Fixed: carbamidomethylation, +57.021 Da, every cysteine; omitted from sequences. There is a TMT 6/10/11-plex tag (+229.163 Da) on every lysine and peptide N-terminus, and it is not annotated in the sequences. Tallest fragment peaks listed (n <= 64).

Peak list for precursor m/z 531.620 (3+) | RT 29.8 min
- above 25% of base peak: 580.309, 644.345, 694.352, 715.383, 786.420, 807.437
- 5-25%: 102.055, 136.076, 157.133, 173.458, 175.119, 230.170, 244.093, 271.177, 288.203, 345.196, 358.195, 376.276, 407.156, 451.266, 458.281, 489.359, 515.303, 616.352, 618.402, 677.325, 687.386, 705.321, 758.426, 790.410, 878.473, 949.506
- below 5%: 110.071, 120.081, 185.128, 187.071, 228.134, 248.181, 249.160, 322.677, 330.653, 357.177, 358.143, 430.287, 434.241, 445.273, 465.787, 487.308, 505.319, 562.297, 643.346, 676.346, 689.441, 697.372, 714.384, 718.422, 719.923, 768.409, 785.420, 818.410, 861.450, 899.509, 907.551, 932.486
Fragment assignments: 694.352 y5+, 715.383 b5+, 644.345 b4+, 786.420 b6+, 807.437 y6+, 580.309 y4+, 515.303 b3+, 451.266 y3+, 878.473 y7+, 175.119 y1+, 677.325 y5-NH3+, 458.281 b2+, 790.410 y6-NH3+, 288.203 y2+, 616.352 a4+, 345.196 b1+, 687.386 a5+, 230.170 tag ion, 758.426 a6+, 136.076 imm Y, 271.177 y2-NH3+, 102.055 imm E, 949.506 y8+, 157.133 int. AL-CO, 244.093 int. NE, 407.156 int. NEY, 562.297 y4-H2O+, 861.450 y7-NH3+, 899.509 b7+, 768.409 b6-H2O+, 228.134 int. LN, 697.372 b5-H2O+, 932.486 y8-NH3+, 487.308 a3+, 185.128 int. AL, 187.071 int. GE, 434.241 y3-NH3+, 430.287 a2+, 676.346 y5-H2O+, 357.177 int. LNE
Plausible peptides:
1) DLGEAALNEYLR (0.99)
Modifications: only the fixed ones | Elemental formula: C67[13C]4H114N17[15N]O23 | Calculated mass: 1591.8409 Da | Matched intensity: 85% | Bonds covered: 11 of 11 | Source protein: Cytosolic 10-formyltetrahydrofolate dehydrogenase (ALDH1L1, O75891) | Precursor neutral mass: 1591.838 Da | Order not shown by the fragments: none

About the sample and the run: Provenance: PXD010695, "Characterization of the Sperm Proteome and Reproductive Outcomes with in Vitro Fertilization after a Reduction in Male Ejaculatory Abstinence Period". Source species: Homo sapiens. The study asks why semen from a short ejaculatory abstinence gives better sperm quality and IVF outcomes. Normal men gave a semen sample after 3–7 days of abstinence and a second one after 1–3 hours, and sperm proteomes and protein lysine modifications were compared between the two abstinence periods. Sample details: material: sperm from semen; clinical group: normal. Proteolytic enzyme: trypsin. Note that the data were acquired on Orbitrap Fusion with HCD fragmentation.